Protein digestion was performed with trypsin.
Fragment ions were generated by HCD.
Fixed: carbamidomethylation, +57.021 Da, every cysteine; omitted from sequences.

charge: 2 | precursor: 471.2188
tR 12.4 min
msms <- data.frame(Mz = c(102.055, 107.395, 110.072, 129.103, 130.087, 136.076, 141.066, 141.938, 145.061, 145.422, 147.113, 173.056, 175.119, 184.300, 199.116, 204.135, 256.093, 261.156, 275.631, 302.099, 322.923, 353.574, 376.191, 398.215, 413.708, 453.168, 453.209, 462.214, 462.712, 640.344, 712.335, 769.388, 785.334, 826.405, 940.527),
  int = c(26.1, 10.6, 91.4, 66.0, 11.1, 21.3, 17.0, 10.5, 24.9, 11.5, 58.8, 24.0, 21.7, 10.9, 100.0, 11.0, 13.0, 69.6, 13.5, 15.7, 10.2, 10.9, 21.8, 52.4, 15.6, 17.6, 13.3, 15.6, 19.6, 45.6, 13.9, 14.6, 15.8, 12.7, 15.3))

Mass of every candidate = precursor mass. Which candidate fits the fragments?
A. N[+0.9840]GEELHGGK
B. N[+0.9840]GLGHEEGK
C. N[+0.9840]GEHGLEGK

(A)

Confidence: 99%
Peak identities:
  110.072 immonium H
  261.156 y3
  129.103 y1-H2O
  147.113 y1
  398.215 y4
  640.344 y6
  102.055 immonium E
  145.061 a2
  173.056 b2
  376.191 y7-H2O 2+
  462.712 p-NH3 2+
  302.099 b3
  413.708 y8 2+
  462.214 p-H2O 2+
  769.388 y7
  826.405 y8
  130.087 y1-NH3
  204.135 y2